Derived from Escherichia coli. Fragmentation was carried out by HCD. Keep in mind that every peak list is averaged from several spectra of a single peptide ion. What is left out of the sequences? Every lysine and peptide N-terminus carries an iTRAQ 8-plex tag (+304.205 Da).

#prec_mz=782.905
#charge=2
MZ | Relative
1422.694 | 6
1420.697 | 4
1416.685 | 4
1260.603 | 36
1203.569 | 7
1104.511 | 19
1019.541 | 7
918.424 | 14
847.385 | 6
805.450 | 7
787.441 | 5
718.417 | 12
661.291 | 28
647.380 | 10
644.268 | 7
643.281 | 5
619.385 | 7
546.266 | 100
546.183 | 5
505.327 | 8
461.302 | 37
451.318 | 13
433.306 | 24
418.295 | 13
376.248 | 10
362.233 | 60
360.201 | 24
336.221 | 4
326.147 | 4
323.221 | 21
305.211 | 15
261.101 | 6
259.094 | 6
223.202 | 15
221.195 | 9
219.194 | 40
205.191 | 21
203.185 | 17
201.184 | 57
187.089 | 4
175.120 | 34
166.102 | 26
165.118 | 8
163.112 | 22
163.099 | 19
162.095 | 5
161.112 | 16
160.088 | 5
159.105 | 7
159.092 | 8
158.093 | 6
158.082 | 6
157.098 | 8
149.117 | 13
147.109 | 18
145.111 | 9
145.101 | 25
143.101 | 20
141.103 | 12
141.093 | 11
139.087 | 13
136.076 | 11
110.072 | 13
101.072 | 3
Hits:
  GVWASVN[Deamidated]GEGQR 99%
Elemental formula: C60[13C]7H105N20[15N]O22
Bonds covered: 9 of 11
From protein: Ribokinase (rbsK, P0A9J6)
Protein positions: 228-239
Order taken from the database: G8-E9, G10-Q11
Fragment matches: [(546.27, "y5+"), (362.23, "b1+"), (461.30, "b2+"), (175.12, "y1+"), (661.29, "y6+"), (360.20, "y3+"), (433.31, "a2+"), (1104.51, "y10+"), (305.21, "tag ion"), (918.42, "y9+"), (718.42, "b4+"), (647.38, "b3+"), (159.09, "immonium W"), (619.39, "a3+"), (1019.54, "b7+"), (805.45, "b5+"), (644.27, "y6-NH3+"), (1203.57, "y11+"), (158.09, "y1-NH3+"), (847.39, "y8+"), (643.28, "y6-H2O+"), (787.44, "b5-H2O+"), (101.07, "immonium Q")]